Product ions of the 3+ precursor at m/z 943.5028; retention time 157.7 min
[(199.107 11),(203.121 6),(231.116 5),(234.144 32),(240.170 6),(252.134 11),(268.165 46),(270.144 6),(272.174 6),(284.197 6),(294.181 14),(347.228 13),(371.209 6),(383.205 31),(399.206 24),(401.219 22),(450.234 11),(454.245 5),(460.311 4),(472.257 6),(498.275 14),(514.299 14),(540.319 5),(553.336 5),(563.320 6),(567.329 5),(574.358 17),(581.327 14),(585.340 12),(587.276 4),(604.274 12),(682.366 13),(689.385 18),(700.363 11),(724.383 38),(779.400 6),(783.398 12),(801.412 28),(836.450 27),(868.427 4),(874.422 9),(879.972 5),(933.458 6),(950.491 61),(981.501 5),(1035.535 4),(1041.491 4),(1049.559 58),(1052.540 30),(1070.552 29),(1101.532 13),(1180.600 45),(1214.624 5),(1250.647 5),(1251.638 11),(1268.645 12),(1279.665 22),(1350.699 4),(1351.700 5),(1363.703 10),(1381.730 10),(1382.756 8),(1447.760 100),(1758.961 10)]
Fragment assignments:
234.144,y2
347.228,y3
460.311,y4
574.358,y5
689.385,y6
836.450,y7
950.491,y8
1049.559,y9
1180.600,y10
1279.665,y11
1350.699,y12
1447.760,y13
724.383,y13++
1758.961,y16
879.972,y16++
1214.624,y23++
401.219,b3
514.299,b4
585.340,b5
700.363,b6
801.412,b7
1070.552,b10
1268.645,b12
1381.730,b13
933.458,y8-NH3
383.205,b3-H2O
567.329,b5-H2O
783.398,b7-H2O
981.501,b9-H2O
1052.540,b10-H2O
1250.647,b12-H2O
1363.703,b13-H2O
199.107,internal TP
203.121,internal VM-CO
231.116,internal VM
252.134,internal PTA-H2O
268.165,internal PAV
270.144,internal PTA
371.209,internal WLA
399.206,internal PAVM
472.257,internal TWLA
498.275,internal PAVMV
581.327,internal PTAPTI
1351.700,y12 M+1
Putative peptide: LTWLADTPTAPTIPAVMVNFDNLISK
Confidence: 99%
Modified residues: none
Chemical formula: C130H206N30O38S
Theoretical neutral mass: 2827.4830 Da
Precursor error: +1.3 ppm
Bond coverage: 19 of 25
Observed mass: 2827.487 Da

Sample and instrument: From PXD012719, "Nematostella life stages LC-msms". The sample comes from Nematostella vectensis. The protease here was trypsin. For these measurements the instrument was Q Exactive and fragmentation was done by HCD.